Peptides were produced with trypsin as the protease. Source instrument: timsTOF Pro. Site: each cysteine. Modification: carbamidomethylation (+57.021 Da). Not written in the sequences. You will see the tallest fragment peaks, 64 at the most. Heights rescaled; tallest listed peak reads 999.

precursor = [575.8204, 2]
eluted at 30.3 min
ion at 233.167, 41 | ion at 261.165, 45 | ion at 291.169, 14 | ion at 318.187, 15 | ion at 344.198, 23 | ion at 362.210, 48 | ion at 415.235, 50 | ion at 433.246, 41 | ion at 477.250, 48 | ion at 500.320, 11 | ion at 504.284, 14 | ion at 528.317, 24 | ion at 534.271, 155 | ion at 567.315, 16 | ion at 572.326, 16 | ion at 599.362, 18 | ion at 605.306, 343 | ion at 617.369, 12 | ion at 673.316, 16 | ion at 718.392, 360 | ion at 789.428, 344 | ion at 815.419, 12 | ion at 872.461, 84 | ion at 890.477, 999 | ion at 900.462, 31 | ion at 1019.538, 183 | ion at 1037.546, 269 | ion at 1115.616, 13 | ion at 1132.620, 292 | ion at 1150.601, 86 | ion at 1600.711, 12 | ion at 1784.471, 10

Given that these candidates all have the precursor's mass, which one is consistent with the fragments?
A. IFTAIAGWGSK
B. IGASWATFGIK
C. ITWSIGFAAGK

Chosen: A (IFTAIAGWGSK).

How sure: 0.99
What each peak is:
y3 291.169
y4 477.250
y5 534.271
y6 605.306
y7 718.392
y8 789.428
y9 890.477
y10 1037.546
b2 261.165
b3 362.210
b4 433.246
b6 617.369
y9-H2O 872.461
y10-H2O 1019.538
b3-H2O 344.198
b4-H2O 415.235
b5-H2O 528.317
b6-H2O 599.362
a2 233.167